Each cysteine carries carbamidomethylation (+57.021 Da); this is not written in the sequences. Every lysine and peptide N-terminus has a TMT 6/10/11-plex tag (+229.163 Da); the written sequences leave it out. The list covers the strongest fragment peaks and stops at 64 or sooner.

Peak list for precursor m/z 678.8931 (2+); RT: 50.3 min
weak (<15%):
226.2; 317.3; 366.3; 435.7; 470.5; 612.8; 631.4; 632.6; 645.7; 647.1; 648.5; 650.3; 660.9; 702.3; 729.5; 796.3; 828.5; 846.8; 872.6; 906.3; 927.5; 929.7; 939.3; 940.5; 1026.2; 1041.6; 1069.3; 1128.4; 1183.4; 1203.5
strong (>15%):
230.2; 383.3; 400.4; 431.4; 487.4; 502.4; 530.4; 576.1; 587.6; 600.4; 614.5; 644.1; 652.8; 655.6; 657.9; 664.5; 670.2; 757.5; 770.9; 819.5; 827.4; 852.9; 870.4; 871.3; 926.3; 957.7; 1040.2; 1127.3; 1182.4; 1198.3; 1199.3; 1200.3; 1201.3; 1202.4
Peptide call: SNVGGLLSPQR
How sure: 0.99
Modifications: only the fixed ones
Formula: C55[13C]4H102N17[15N]O18
Theoretical neutral mass: 1355.7724 Da
Intensity explained: 40%
Cleavages seen: 7 of 10
Protein: Protein phosphatase EYA3 (EYA3, Q99504)
Residues: 431-441
Order taken from the database: G5-L6, P9-R11
Labelled peaks: p-H2O^2 = 670.2, b_8 = 957.7, y_8 = 827.4, b_6 = 757.5, b_7 = 870.4, b_2 = 431.4, a_3 = 502.4, y_3-NH3 = 383.3, b_3 = 530.4, b_7 13C = 871.3, y_9 = 926.3, y_4 = 487.4, y_3 = 400.4, y_5 = 600.4, b_4 = 587.6, y_8 13C = 828.5, b_1 = 317.3, y_9 13C = 927.5

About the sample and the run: This sample is of Homo sapiens origin. The digestion used trypsin. For these measurements the instrument was Orbitrap Fusion and fragmentation was done by CID. Fragments were measured at unit resolution, so match them within 0.5 m/z.